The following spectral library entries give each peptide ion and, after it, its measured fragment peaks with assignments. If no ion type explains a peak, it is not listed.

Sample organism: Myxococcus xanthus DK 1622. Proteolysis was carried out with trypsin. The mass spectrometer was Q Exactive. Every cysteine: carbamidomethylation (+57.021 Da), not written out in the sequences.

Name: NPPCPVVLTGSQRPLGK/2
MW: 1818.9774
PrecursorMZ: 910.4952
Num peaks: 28
171.149 9 int(VV-CO)
184.108 66 a2
199.145 9 int(VV)
212.103 30 b2
230.096 19 int(PC-CO)
258.091 48 int(PC)
291.145 10 b3-H2O
292.130 9 b3-NH3
309.155 20 b3
355.143 12 int(PPC)
452.160 9 b4-NH3
454.212 8 int(PCPV)
469.186 21 b4
551.264 6 int(PPCPV)
553.277 8 int(PCPVV)
676.405 11 y13++
804.944 23 y15++
842.482 22 y8
853.475 100 y16++
901.480 10 parent-H2O++
901.987 26 parent-NH3++
943.532 30 y9
1056.616 39 y10
1105.532 77 b11-NH3
1155.687 26 y11
1351.803 78 y13
1511.851 28 y14
1608.892 83 y15
Posterior probability: 99%

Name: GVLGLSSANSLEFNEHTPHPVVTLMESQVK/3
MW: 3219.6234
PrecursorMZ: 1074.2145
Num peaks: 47
235.119 12 int(PH)
246.182 13 y2
270.182 20 b3
284.197 13 int(LGL)
299.208 33 a4
327.203 87 b4
412.292 65 a5
440.288 22 b5
461.273 27 y4
499.326 11 a6
509.310 16 b6-H2O
527.322 16 b6
684.372 6 y12++
721.354 16 y6
834.451 11 y7
916.472 10 y16++
935.487 16 y8
973.493 16 y17++
984.495 15 y27+++
1022.185 17 y28+++
1034.562 16 y9
1038.519 13 y18-NH3++
1047.035 30 y18++
1068.546 12 parent-NH3+++
1102.534 10 y19-H2O++
1111.548 33 y19++
1128.611 7 b12
1168.088 22 y20++
1168.592 34 y20++ 13C
1211.610 23 y21++
1230.684 73 y11
1260.115 15 y22-NH3++
1268.626 51 y22++
1304.151 38 y23++
1338.679 10 y24-H2O++
1339.154 13 y24-NH3++
1347.669 50 y24++
1382.172 15 y25-H2O++
1391.178 100 y25++
1447.717 10 y26++
1464.793 65 y13
1467.744 12 y27-NH3++
1476.233 26 y27++
1476.737 55 y27++ 13C
1532.792 10 y28++
1565.839 19 y14
1702.905 7 y15
Posterior probability: 99%

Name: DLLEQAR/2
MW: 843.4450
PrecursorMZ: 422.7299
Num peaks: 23
84.045 2 Imm-E-H2O
86.097 83 Imm-L/I
88.040 4 a1
101.071 3 Imm-Q
102.056 2 Imm-E
112.087 3 Imm-R-NH3
158.092 4 y1-NH3
175.119 31 y1
199.181 9 int(LL-CO)
201.123 100 a2
211.108 3 b2-H2O
215.139 7 int(LE-CO)
227.175 2 int(LL)
229.118 23 b2
243.134 5 int(LE)
246.156 4 y2
308.675 2 y5++
357.186 3 y3-NH3
374.214 15 y3
485.247 4 y4-H2O
486.235 2 y4-NH3
503.257 34 y4
616.341 48 y5
Posterior probability: 99%

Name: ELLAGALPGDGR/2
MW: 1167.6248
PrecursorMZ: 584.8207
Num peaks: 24
84.045 8 Imm-E-H2O
86.097 100 Imm-L/I
101.071 7 int(AG-CO)
102.055 12 a1
129.066 3 int(AG)
155.081 3 int(PG)
157.134 6 int(LA-CO)
175.119 20 y1
185.129 5 int(LA)
200.103 4 int(AGA)
215.139 64 a2
225.123 6 b2-H2O
232.140 19 y2
242.150 3 int(LAG)
243.134 64 b2
338.207 7 b3-H2O
356.218 6 b3
409.243 3 b4-H2O
466.264 4 b5-H2O
501.241 27 y5
614.322 8 y6
685.359 5 y7
742.384 27 y8
813.419 23 y9
Posterior probability: 99%

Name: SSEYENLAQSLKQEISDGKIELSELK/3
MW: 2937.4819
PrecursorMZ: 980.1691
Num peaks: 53
244.093 8 int(EN)
258.109 10 int(QE)
260.198 40 y2
265.118 8 int(EY-CO)
275.102 7 int(EY-H2O)
286.103 100 b3-H2O
287.135 7 int(AQS)
293.113 32 int(EY)
304.114 71 b3
371.190 8 int(QEI)
389.242 9 y3
407.155 10 int(YEN)
439.182 14 a4
467.177 13 b4
476.273 27 y4
508.803 13 y9++
578.210 12 b5-H2O
589.349 24 y5
596.218 12 b5
609.829 23 y11++
666.374 10 y12++
693.239 9 b6-NH3
718.398 31 y6
730.905 9 y13++
805.326 8 b7-H2O
823.347 45 b7
831.480 35 y7
858.972 38 y15++
879.129 10 y23+++
879.466 28 y23+++ 13C
915.517 12 y16++
959.019 31 y17++
974.153 11 parent-H2O+++
1014.051 10 y18-H2O++
1014.542 22 y18-NH3++
1016.598 38 y9
1023.054 27 y18++
1050.063 12 y19-NH3++
1058.582 84 y19++
1115.119 28 y20++
1131.627 28 y10
1172.141 71 y21++
1218.656 92 y11
1228.148 23 y22-NH3++
1236.676 54 y22++
1318.189 33 y23++
1331.732 32 y12
1382.705 10 y24++
1460.769 33 y13
1478.693 9 b13
1571.811 9 y14-NH3
1588.818 20 y14
1716.920 9 y15
Posterior probability: 99%